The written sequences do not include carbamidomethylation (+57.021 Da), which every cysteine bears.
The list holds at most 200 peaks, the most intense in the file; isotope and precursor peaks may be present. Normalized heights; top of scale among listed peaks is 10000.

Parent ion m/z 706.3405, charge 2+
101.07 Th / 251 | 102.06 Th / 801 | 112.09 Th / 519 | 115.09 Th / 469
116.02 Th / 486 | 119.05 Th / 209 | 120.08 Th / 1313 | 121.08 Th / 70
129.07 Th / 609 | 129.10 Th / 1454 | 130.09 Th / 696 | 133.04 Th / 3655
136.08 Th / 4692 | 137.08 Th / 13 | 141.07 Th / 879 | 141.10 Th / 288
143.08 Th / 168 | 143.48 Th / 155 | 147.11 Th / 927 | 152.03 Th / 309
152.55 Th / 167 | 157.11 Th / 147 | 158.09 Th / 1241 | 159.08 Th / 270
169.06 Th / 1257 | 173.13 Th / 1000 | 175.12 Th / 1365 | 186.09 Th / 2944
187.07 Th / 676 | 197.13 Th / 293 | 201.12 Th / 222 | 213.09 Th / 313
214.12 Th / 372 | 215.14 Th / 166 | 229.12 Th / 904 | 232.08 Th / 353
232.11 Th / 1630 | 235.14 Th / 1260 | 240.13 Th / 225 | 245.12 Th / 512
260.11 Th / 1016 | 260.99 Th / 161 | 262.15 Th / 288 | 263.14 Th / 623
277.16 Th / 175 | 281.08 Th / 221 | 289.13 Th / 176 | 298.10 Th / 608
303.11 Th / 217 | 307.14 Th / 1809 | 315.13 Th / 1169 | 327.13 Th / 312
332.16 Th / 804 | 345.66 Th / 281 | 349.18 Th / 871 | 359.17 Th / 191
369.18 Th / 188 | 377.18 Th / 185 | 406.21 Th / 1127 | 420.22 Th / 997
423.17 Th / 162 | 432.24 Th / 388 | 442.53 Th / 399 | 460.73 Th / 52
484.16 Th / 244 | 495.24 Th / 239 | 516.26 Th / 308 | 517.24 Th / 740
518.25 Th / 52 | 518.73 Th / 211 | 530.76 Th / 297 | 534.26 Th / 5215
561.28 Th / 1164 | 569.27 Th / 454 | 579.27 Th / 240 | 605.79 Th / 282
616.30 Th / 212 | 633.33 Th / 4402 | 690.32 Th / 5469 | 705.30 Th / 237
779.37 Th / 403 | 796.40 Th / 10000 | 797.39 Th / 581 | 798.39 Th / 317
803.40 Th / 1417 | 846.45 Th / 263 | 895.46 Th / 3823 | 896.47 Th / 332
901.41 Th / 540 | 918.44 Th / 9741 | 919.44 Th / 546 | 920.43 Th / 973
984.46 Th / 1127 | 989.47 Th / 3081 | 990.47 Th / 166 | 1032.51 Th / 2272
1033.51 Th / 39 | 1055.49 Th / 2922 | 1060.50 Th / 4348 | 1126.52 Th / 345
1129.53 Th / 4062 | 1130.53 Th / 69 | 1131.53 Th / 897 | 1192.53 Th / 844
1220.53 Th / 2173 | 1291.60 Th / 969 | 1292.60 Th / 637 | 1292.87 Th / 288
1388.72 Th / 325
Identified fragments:
y1 +K	147.11
y2 +C	307.14
y3 +V	406.21
y4 +Y	569.27
y8	984.46
b2 +GQ	186.09
b3 +E	315.13
y1-H2O	129.10
y1-NH3	130.09
y2-H2O	289.13
b2-NH3	169.06
b3-NH3	298.10
a2	158.09
immonium Q	101.07
immonium E	102.06
immonium C(cam)	133.04
immonium Y	136.08
immonium Y M+1	137.08
Call: GQELGNMLYVCK (0.55) / GQELGMNLYVCK (0.45)
These differ by one swap of neighbours.
Neutral mass: 1410.666 Da
Further peaks fit a co-eluting peptide: RFQEEIDAACVYVNASSR/3 at m/z 705.67, with y1 175.12, y2 262.15, y3 349.18, y4 420.22, y5 534.26, b4 561.28, y6 633.33, b5 690.32, y7 796.40, b6 803.40, y8 895.46, b8 989.47, y9 1055.49, b9 1060.50, y10 1126.52, b10 1220.53

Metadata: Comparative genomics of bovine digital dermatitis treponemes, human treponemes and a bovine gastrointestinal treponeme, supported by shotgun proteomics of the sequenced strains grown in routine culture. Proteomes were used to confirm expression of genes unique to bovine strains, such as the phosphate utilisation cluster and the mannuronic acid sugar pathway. Digestion: trypsin. Instrument | Q Exactive.